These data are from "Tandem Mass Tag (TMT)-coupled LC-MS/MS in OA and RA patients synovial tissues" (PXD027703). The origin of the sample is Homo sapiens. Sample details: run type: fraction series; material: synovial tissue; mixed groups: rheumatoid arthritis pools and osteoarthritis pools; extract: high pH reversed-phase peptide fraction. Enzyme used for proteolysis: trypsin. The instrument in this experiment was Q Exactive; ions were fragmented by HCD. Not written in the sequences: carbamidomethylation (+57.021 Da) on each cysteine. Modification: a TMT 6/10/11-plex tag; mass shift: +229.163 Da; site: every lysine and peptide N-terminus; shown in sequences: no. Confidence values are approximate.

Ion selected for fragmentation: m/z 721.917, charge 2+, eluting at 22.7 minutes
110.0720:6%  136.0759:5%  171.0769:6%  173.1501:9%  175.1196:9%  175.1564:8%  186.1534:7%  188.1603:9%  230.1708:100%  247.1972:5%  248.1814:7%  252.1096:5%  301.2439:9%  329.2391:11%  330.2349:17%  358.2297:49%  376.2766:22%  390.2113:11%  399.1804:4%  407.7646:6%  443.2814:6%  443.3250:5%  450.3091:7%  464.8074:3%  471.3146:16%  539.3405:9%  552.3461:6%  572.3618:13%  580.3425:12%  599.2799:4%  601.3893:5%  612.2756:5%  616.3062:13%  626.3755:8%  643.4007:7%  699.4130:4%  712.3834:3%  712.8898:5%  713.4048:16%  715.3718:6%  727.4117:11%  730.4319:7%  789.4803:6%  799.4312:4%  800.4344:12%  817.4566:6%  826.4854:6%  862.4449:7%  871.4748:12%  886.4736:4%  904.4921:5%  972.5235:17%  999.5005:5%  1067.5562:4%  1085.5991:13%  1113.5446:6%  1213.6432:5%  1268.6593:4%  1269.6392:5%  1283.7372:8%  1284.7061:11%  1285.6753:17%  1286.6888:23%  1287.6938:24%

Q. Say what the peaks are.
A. 376.2766 = y(1) | 539.3405 = y(2) | 626.3755 = y(3) | 713.4048 = y(4) | 800.4344 = y(5) | 871.4748 = y(6) | 972.5235 = y(7) | 1085.5991 = y(8) | 358.2297 = b(1) | 471.3146 = b(2) | 572.3618 = b(3) | 643.4007 = b(4) | 730.4319 = b(5) | 817.4566 = b(6) | 904.4921 = b(7) | 1067.5562 = b(8) | 330.2349 = a(1) | 136.0759 = imm. Y | 230.1708 = cleaved tag

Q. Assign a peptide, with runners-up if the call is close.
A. QITASSSYK [almost certain, 99%]
Likely also present: VNHFVPEAGSR/2 at m/z 721.39, with 175.1196 = y(1) | 390.2113 = y(4) | 443.2814 = b(2) | 580.3425 = b(3) | 616.3062 = y(6) | 715.3718 = y(7) | 727.4117 = b(4) | 862.4449 = y(8) | 999.5005 = y(9) | 1113.5446 = y(10)